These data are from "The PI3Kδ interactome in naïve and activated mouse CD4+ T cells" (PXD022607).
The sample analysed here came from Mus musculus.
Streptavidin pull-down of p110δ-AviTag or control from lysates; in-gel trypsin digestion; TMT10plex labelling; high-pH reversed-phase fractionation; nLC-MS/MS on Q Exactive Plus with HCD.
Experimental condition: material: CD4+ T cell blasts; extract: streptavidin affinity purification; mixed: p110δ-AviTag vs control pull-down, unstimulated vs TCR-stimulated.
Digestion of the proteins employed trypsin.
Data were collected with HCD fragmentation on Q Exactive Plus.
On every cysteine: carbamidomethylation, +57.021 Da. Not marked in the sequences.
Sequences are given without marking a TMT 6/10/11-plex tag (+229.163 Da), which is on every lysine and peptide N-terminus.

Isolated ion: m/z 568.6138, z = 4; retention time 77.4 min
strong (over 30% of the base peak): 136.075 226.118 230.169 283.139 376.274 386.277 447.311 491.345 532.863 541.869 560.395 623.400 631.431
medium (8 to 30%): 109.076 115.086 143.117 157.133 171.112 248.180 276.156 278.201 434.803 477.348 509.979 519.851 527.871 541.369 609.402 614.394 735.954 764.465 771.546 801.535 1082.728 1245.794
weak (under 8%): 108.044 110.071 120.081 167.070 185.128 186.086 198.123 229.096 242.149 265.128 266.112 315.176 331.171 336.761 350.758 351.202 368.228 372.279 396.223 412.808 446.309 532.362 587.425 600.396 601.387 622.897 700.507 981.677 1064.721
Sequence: KLAPITYPQGLALAK 0.99
Formula: C99[13C]12H186N21[15N]3O25
Monoisotopic mass: 2270.4335 Da
Error: -3.2 ppm
Share of listed intensity explained: 80%
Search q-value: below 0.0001
Source protein: Ras-related C3 botulinum toxin substrate 2 (Rac2, Q05144)
Protein positions: 133-147
Organism: Mus musculus
Labelled peaks: 376.274 -> y1; 447.311 -> y2; 560.395 -> y3; 631.431 -> y4; 801.535 -> y6; 587.425 -> b1; 700.507 -> b2; 350.758 -> b2^2; 771.546 -> b3; 386.277 -> b3^2; 434.803 -> b4^2; 981.677 -> b5; 491.345 -> b5^2; 1082.728 -> b6; 541.869 -> b6^2; 1245.794 -> b7; 623.400 -> b7^2; 735.954 -> b9^2; 764.465 -> b10^2; 1064.721 -> b6-18; 532.863 -> b6-18^2; 614.394 -> b7-18^2; 143.117 -> internal GL-28; 157.133 -> internal LA-28; 171.112 -> internal GL; 185.128 -> internal LA; 186.086 -> internal QG; 198.123 -> internal PQ-28; 226.118 -> internal PQ; 242.149 -> internal GLA; 283.139 -> internal PQG; 396.223 -> internal PQGL; 136.075 -> immonium Y; 230.169 -> whole tag